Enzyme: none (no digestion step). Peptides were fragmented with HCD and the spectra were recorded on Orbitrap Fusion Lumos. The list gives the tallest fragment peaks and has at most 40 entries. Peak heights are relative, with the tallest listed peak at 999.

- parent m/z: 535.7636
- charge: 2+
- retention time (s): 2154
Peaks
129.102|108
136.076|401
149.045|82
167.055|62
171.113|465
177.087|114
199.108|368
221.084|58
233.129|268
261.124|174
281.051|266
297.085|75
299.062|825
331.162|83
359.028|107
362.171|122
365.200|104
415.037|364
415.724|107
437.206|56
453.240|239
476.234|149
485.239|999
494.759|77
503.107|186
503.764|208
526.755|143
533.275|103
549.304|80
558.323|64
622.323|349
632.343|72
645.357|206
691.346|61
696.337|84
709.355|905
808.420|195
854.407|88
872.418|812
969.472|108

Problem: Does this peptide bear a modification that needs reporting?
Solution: Modified: yes (oxidation on M8).

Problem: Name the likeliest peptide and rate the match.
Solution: TPYSGKLM[+15.9949]SA
Certainty: near certain, 99%
Alternative assignments: nothing close

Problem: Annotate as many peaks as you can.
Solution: 177.087 -> y2 | 437.206 -> y4 | 622.323 -> y6 | 709.355 -> y7 | 872.418 -> y8 | 969.472 -> y9 | 485.239 -> y9^2 | 199.108 -> b2 | 362.171 -> b3 | 558.323 -> y6-CH4SO | 645.357 -> y7-CH4SO | 691.346 -> y7-H2O | 808.420 -> y8-CH4SO | 854.407 -> y8-H2O | 453.240 -> y9-CH4SO^2 | 476.234 -> y9-H2O^2 | 365.200 -> b7-H2O^2 | 171.113 -> a2 | 503.764 -> precursor-CH4SO^2 | 526.755 -> precursor-H2O^2 | 233.129 -> int(PY-CO) | 261.124 -> int(PY) | 533.275 -> int(PYSGK) | 136.076 -> immonium Y

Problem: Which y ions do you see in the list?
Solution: y2, y4, y6, y7, y8 and y9.

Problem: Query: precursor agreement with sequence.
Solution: With a calculated m/z of 535.7630, the error comes to +1.2 ppm.

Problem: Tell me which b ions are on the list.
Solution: b2 and b3.